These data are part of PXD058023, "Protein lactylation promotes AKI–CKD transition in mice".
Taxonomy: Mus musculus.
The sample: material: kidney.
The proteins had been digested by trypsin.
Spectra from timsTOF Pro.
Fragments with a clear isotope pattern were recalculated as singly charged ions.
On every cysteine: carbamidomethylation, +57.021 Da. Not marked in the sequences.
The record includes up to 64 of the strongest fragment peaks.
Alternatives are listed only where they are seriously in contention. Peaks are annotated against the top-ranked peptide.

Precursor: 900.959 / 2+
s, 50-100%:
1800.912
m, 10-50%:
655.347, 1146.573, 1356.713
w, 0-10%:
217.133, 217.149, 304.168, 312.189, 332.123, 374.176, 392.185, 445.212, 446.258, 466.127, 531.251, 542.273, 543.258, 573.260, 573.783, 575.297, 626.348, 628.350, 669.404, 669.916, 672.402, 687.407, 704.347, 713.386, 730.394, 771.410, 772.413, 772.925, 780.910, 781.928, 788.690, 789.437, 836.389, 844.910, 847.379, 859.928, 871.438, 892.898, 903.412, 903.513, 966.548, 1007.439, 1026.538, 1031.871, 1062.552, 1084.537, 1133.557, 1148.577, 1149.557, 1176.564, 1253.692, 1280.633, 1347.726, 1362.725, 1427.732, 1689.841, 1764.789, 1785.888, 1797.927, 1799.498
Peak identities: 575.30 [y5] | 704.35 [y6 +E] | 1146.57 [y9 +PK(hib)M] | 573.78 [y9^2+] | 1356.71 [y11 +PI] | 1427.73 [y12 +A] | 374.18 [b3 +IME] | 445.21 [b4 +A] | 542.27 [b5 +P] | 655.35 [b6 +I] | 966.55 [b8 +PK(hib)] | 1280.63 [b11-NH3] | 1800.91 [parent]
Potential peptides: {"IMEAPIPK(hib)MEAEEVK": 0.85}
Elemental formula: C79H133N17O26S2
Monoisotopic mass: 1799.9049 Da
Backbone bonds with an ion: 7 of 14
From protein: High mobility group nucleosome-binding domain-containing protein 5 (Hmgn5, Q9JL35)
Residues: 84-98
Observed mass: 1799.903 Da